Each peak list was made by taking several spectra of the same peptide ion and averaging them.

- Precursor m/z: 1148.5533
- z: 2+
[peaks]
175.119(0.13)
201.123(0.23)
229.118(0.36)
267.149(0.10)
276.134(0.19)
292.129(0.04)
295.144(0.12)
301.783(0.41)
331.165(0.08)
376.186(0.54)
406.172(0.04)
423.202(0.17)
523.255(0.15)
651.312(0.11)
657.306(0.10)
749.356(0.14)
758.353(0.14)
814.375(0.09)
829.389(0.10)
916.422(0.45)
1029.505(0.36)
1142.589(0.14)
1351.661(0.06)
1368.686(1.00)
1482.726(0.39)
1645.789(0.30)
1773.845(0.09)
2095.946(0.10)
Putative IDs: {"DIFFQYNPEIISATGSNSHR": 0.99}
Modifications: none | Theoretical neutral mass: 2295.0920 Da | Intensity explained: 88% | Bonds covered: 13 of 19 | From protein: Cyclic di-GMP phosphodiesterase PdeL (pdeL, P21514) | Location: 78-97 | Protein's organism: Escherichia coli | Order not shown by the fragments: D1-I2, P8-E9, G15-H19
Ions assigned:
y(1): 175.119
y(6): 657.306
y(7): 758.353
y(8): 829.389
y(9): 916.422
y(10): 1029.505
y(11): 1142.589
y(13): 1368.686
y(14): 1482.726
y(15): 1645.789
y(16): 1773.845
b(2): 229.118
b(3): 376.186
b(4): 523.255
b(5): 651.312
b(6): 814.375
y(13)-NH3: 1351.661
a(2): 201.123
internal-FF-CO: 267.149
internal-FQ: 276.134
internal-QY: 292.129
internal-FF: 295.144
internal-QYN: 406.172
internal-FFQ: 423.202

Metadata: Sample origin: Escherichia coli. Fragmented by HCD.